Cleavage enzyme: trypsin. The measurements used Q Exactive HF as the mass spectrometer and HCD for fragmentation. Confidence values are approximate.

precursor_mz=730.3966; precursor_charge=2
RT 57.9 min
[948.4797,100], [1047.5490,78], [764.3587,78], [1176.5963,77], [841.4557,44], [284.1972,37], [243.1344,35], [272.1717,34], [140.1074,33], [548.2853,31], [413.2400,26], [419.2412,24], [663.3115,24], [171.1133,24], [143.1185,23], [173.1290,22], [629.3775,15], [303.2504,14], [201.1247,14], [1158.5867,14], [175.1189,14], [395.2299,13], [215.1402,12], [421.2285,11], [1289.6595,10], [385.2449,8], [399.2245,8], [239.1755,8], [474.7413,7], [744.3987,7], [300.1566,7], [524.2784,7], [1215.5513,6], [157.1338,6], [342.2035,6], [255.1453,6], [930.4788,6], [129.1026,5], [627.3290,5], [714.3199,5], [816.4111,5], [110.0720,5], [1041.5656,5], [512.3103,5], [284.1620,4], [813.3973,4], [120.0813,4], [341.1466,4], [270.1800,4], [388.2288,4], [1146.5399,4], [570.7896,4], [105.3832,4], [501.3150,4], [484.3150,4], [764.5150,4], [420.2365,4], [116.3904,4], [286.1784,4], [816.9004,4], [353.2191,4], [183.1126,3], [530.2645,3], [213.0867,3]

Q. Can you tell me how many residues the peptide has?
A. Residues: 12.

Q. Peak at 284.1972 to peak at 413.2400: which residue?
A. Between the peaks lies a gap of 129.0428, matching glutamate (E), for which the residue mass is 129.0426.

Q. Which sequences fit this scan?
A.
1) GLIEVK[+56.0262]TDEFPR - good, 90%

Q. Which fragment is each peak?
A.
| m/z | ion |
|---|---|
| 120.0813 | immonium F |
| 143.1185 | a2 |
| 171.1133 | b2 |
| 175.1189 | y1 |
| 215.1402 | int. IE-28 |
| 243.1344 | int. IE |
| 255.1453 | y2-17 |
| 272.1717 | y2 |
| 284.1972 | b3 |
| 286.1784 | int. K[+56.0262]T |
| 342.2035 | int. IEV |
| 385.2449 | a4 |
| 395.2299 | b4-18 |
| 413.2400 | b4 |
| 419.2412 | y3 |
| 474.7413 | y7(2+) |
| 484.3150 | a5 |
| 512.3103 | b5 |
| 524.2784 | y8(2+) |
| 548.2853 | y4 |
| 663.3115 | y5 |
| 764.3587 | y6 |
| 948.4797 | y7 |
| 1047.5490 | y8 |
| 1158.5867 | y9-18 |
| 1176.5963 | y9 |

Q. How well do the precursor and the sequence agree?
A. From the calculated m/z, 730.3932, an error of +4.7 ppm follows.

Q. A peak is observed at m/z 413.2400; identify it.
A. The peak at m/z 413.2400 is b4: the first 4 residues (GLIE), charge 1+.

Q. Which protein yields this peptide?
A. Acetyl-CoA acetyltransferase, cytosolic (ACAT2, Q9BWD1), residues 212 to 223.